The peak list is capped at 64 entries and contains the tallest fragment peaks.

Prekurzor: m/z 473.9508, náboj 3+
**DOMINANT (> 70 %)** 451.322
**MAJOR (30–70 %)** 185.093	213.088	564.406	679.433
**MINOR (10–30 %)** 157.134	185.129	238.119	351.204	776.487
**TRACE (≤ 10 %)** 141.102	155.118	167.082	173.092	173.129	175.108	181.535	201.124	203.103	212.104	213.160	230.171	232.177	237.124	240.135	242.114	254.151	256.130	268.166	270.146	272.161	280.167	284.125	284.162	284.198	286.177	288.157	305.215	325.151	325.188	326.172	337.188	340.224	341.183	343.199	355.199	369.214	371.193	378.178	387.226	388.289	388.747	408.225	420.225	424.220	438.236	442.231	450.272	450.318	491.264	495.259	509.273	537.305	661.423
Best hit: LATTVSAPDLK[+304.2071], probability 0.99
Modified residues: a TMTpro tag on K11
Molecular formula: C57[13C]7H111N13[15N]2O20
Precursor error: +0.0 ppm
Intensity explained: 73%
Backbone bonds with an ion: 7 of 10
Protein: Microtubule-associated protein 4 (Map4, P27546)
Residues: 896-906
Protein's organism: Mus musculus
Measured neutral mass: 1418.831 Da
Residues whose order the peaks leave open: L1-A2, V5-A7
Fragment assignments:
mz,ion
451.322,y1
564.406,y2
679.433,y3
340.224,y3²⁺
776.487,y4
388.747,y4²⁺
185.129,b2
286.177,b3
387.226,b4
661.423,y3-H2O
268.166,b3-H2O
369.214,b4-H2O
157.134,a2
173.092,internal-AT
173.129,internal-TV-CO
175.108,internal-TT-CO
185.093,internal-PD-CO
201.124,internal-TV
203.103,internal-TT
213.088,internal-PD
238.119,internal-SAP-H2O
256.130,internal-SAP
270.146,internal-TVS-H2O
284.125,internal-APD
288.157,internal-TVS
326.172,internal-PDL
355.199,internal-VSAP
305.215,whole tag

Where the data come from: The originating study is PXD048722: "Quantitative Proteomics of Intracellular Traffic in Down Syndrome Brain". Derived from Mus musculus. Recorded for this sample: strain: Ts65Dn x B6C3F1 offspring; material: cerebral cortex synaptic fraction; extract: Triton-insoluble synaptic fraction. Enzyme used for proteolysis: trypsin. These spectra were measured on Orbitrap Fusion.